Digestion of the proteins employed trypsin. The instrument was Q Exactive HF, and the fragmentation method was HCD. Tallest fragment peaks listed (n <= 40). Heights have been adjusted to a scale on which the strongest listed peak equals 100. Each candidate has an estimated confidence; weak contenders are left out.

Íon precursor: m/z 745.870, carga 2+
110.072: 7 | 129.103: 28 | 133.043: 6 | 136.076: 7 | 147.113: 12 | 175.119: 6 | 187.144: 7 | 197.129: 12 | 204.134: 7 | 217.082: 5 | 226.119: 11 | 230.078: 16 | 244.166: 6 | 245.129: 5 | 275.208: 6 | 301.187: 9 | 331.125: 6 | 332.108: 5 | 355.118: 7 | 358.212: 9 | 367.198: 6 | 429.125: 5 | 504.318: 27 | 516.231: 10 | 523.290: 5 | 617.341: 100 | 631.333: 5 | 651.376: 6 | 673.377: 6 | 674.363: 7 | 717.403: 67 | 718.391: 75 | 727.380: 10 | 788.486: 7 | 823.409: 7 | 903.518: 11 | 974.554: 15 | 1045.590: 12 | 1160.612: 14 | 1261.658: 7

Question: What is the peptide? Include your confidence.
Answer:
#1 DNTDAADALETVKK, probability 0.99

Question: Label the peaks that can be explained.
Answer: y1-H2O+ 129.103, y1+ 147.113, b2+ 230.078, y2+ 275.208, b3+ 331.125, b4-NH3+ 429.125, y10++ 523.290, y12++ 631.333, y7+ 788.486, y8+ 903.518, y9+ 974.554, y10+ 1045.590, y11+ 1160.612, y12+ 1261.658

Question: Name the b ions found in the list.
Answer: b2 and b3.

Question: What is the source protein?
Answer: Major antigen-like (LOC116302482, A0A6P8ILJ0, Actinia tenebrosa), residues 1727 to 1740.

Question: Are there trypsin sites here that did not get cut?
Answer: After K13; 1 in total.

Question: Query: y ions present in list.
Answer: y1, y2, y7, y8, y9, y10, y11 and y12.